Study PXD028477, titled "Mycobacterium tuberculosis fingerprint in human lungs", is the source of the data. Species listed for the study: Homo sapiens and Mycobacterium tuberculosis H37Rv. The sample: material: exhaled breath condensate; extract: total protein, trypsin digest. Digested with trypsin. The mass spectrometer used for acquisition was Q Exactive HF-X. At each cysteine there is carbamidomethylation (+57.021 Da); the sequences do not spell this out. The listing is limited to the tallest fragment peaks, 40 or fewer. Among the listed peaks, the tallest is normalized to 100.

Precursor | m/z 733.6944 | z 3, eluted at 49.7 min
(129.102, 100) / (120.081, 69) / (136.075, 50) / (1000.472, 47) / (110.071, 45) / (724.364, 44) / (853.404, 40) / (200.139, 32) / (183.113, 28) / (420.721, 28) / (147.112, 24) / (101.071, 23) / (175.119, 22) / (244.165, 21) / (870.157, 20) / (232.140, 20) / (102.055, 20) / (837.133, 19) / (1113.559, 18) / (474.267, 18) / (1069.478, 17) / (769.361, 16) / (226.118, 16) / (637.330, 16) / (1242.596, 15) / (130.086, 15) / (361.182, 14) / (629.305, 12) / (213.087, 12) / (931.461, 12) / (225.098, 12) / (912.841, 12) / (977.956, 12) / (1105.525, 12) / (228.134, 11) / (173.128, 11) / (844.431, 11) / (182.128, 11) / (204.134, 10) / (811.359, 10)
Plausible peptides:
1. QVQDQTEKELFESYIEGR, probability 0.99
Mods: none
Elemental formula: C95H147N25O35
Mass error: +5.6 ppm
Share of listed intensity explained: 53%
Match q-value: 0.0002
From protein: Prothrombin (F2, P00735)
Protein positions: 349-366
Neutral mass: 2198.061 Da
Order not shown by the fragments: Q1-V2, Q3-K8
Annotation:
175.119: y1
232.140: y2
361.182: y3
474.267: y4
637.330: y5
724.364: y6
853.404: y7
1000.472: y8
1113.559: y9
1242.596: y10
228.134: b2
977.956: y16-NH3²⁺
811.359: b7-H2O
1069.478: b9-NH3
101.071: a1
200.139: a2
102.055: imm. E
120.081: imm. F
136.075: imm. Y